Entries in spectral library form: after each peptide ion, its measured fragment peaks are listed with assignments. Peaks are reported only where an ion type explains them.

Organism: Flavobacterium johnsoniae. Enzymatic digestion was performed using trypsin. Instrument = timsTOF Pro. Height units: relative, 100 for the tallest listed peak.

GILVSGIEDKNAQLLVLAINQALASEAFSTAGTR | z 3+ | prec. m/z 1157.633
1026.49=100 (y10);
1650.95=83 (b16);
592.30=81 (y6);
1835.05=76 (b18);
1551.88=76 (b15);
1764.02=69 (b17);
2261.28=65 (b22);
2190.23=40 (b21);
1097.52=40 (y11);
1281.65=35 (y13);
825.98=35 (b16++);
404.22=34 (y4);
505.27=30 (y5);
810.41=29 (y8);
1223.22=26 (b24++);
333.18=23 (y3);
719.90=23 (b14++);
1523.75=18 (y15);
640.40=15 (b7);
874.01=14 (b17-NH3++);
1325.71=13 (b13);
739.36=12 (y7);
1475.28=12 (b29-NH3++);
314.15=11 (int(NAQ));
1179.18=11 (b23-NH3++);
710.89=11 (b14-H2O++);
397.28=10 (int(LVLA));
753.37=9 (y15-H2O++);
966.07=9 (b19-NH3++);
622.40=9 (b7-H2O);
705.35=9 (y14++);
974.58=8 (b19++);
939.46=8 (y9);
1258.21=8 (b25-NH3++)
Estimated confidence: secure, 99%

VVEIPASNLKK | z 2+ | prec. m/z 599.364
757.46=100 (y7);
328.18=29 (b3);
999.58=28 (y9);
870.54=7 (y8);
660.41=7 (y6);
1197.71=7 (parent);
740.43=6 (y7-NH3);
441.26=2 (b4);
491.79=2 (y9-NH3++);
852.53=2 (y8-H2O);
609.35=2 (b6);
549.82=2 (y10++);
611.35=2 (int(PASNLK));
739.46=1 (y7-H2O);
923.51=1 (b9)
Estimated confidence: secure, 99%

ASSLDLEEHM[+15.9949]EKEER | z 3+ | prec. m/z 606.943
1460.63=100 (y11);
1660.76=75 (y13);
1818.82=55 (parent);
1747.78=54 (y14);
616.76=50 (y9++);
1573.72=23 (y12);
601.27=18 (parent-NH3+++);
641.31=14 (y10-CH4SO++);
673.31=9 (y10++);
569.29=7 (b6-H2O);
584.76=7 (y9-CH4SO++);
690.34=6 (y5);
1345.58=5 (y10);
403.18=4 (int(SSLD));
587.31=4 (b6);
429.23=4 (int(SLDL));
819.38=4 (y6-H2O);
542.24=1 (int(HM[+15.9949]EK));
552.24=1 (y8++)
Estimated confidence: secure, 99%

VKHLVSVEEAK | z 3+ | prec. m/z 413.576
458.22=100 (y4-H2O);
476.24=62 (y4);
365.23=53 (b3);
662.34=49 (y6);
329.18=46 (y3-H2O);
646.41=36 (b6-H2O);
874.50=35 (y8);
347.21=32 (b3-H2O);
478.32=31 (b4);
664.41=26 (b6);
218.15=25 (y2);
279.15=18 (y5-H2O++);
575.30=18 (y5);
288.16=17 (y5++);
644.33=16 (y6-H2O);
461.29=16 (b4-NH3);
316.15=15 (int(SVE));
577.38=14 (b5);
350.22=13 (int(HLV));
340.15=11 (int(VEE-H2O));
358.16=10 (int(VEE));
743.39=10 (y7-H2O);
761.41=9 (y7)
Estimated confidence: secure, 99%

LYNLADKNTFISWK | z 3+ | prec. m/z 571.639
718.88=100 (y12++);
533.31=52 (y4);
420.23=51 (y3);
391.19=46 (b3);
249.16=41 (a2);
333.19=41 (y2);
517.26=34 (b9++);
661.86=30 (y11++);
503.78=26 (y8-NH3++);
277.16=23 (b2);
710.36=23 (y12-NH3++);
763.42=17 (y6-H2O);
895.48=16 (y7);
680.38=15 (y5)
Estimated confidence: secure, 99%